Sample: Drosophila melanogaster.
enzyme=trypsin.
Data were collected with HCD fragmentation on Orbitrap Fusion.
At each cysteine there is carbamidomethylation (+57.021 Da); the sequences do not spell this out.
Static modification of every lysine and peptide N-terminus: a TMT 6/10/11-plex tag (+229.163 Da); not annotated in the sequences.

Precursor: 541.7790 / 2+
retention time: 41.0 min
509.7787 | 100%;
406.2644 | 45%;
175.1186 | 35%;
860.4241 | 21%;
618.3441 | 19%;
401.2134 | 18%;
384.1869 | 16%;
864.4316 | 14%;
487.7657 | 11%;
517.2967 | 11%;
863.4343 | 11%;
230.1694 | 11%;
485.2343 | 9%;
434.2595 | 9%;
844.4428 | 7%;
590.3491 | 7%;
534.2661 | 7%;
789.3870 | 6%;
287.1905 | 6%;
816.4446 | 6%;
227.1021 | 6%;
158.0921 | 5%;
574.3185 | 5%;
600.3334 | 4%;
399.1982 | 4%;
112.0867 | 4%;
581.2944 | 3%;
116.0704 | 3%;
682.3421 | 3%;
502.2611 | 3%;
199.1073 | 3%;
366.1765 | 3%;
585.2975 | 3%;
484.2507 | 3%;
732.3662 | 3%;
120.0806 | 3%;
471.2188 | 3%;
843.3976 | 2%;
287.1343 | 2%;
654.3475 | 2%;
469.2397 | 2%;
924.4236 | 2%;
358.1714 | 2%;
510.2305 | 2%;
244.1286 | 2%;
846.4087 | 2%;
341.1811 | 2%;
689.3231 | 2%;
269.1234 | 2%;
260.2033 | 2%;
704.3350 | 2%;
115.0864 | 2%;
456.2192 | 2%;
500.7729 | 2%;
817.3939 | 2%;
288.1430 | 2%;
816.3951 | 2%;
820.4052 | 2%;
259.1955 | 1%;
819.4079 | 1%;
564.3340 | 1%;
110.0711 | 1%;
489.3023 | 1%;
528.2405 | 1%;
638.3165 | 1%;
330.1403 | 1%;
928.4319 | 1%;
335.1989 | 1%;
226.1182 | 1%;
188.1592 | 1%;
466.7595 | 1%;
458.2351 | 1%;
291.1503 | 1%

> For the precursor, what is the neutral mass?
1081.543 Da, i.e. (m/z − 1.00728) × 2.

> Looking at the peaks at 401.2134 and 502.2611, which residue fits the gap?
The spacing of 101.0477 matches threonine (T), whose residue mass is 101.0477.

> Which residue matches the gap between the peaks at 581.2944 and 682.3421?
Gap of 101.0477 observed, consistent with residue mass 101.0477 for threonine (T).

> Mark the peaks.
175.1186 y1, 401.2134 y3, 502.2611 y4, 287.1905 b1, 434.2595 b2, 581.2944 b3, 682.3421 b4, 158.0921 y1-17, 287.1343 y2-17, 384.1869 y3-17, 484.2507 y4-18, 485.2343 y4-17, 585.2975 y5-64, 732.3662 y6-64, 517.2967 b3-64, 618.3441 b4-64, 844.4428 b6-64, 259.1955 a1, 406.2644 a2, 654.3475 a4, 509.7787 precursor-64^2, 112.0867 imm R-17, 120.0806 imm F, 230.1694 tag ion

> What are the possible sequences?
{"GFM[Oxidation]TPER": 0.99}

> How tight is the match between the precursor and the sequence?
By calculation the m/z is 541.7787, which means an error of +0.5 ppm.

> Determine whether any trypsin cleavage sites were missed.
Missed sites: 0.

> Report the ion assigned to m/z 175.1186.
The signal at m/z 175.1186 corresponds to y1, namely the last residue (R), charge 1+.

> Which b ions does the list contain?
b1, b2, b3 and b4.